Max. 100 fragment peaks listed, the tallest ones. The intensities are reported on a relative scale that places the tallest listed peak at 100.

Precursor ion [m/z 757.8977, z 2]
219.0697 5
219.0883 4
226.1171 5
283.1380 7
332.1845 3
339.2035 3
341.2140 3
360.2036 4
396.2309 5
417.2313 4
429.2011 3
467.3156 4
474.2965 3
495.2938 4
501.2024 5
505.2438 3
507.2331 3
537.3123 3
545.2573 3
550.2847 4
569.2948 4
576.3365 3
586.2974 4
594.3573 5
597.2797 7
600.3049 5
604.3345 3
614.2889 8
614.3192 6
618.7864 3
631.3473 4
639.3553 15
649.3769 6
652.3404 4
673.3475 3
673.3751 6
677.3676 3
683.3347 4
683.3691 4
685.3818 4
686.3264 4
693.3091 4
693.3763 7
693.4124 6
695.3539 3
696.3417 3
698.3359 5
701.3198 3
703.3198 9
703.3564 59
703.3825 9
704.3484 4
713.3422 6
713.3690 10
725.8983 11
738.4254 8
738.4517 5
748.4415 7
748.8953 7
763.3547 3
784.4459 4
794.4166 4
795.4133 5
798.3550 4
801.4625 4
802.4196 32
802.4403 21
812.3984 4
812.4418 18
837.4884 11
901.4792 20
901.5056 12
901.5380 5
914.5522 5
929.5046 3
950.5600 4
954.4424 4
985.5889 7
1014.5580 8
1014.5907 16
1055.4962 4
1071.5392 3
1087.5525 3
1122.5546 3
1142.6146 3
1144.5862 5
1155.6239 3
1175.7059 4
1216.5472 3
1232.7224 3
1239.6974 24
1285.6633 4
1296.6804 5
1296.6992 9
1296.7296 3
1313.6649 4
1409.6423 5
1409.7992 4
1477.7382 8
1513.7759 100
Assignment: M[Oxidation]AGPQLVVPVM[Oxidation]NAR
Reliability: 99%
Mods: oxidation on M1 and oxidation on M11
Precursor error: +4.2 ppm
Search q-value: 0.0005
Residues the ladder does not order: M1-A2, P9-V10, N12-R14
Fragment ions: 360.2036 is y3 | 507.2331 is y4 | 703.3564 is y6 | 802.4196 is y7 | 901.4792 is y8 | 1014.5907 is y9 | 1142.6146 is y10 | 1239.6974 is y11 | 1296.6992 is y12 | 614.2889 is b6 | 713.3690 is b7 | 812.4418 is b8 | 639.3553 is y6-CH4SO | 686.3264 is y6-NH3 | 738.4254 is y7-CH4SO | 837.4884 is y8-CH4SO | 597.2797 is b6-NH3 | 695.3539 is b7-H2O | 696.3417 is b7-NH3 | 794.4166 is b8-H2O | 795.4133 is b8-NH3 | 586.2974 is a6 | 725.8983 is precursor-CH4SO++ | 748.8953 is precursor-H2O++ | 226.1171 is int(AGP) | 283.1380 is int(GPQ) | 339.2035 is int(PQL)

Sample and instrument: Cleaved with trypsin. Source instrument: Q Exactive HF.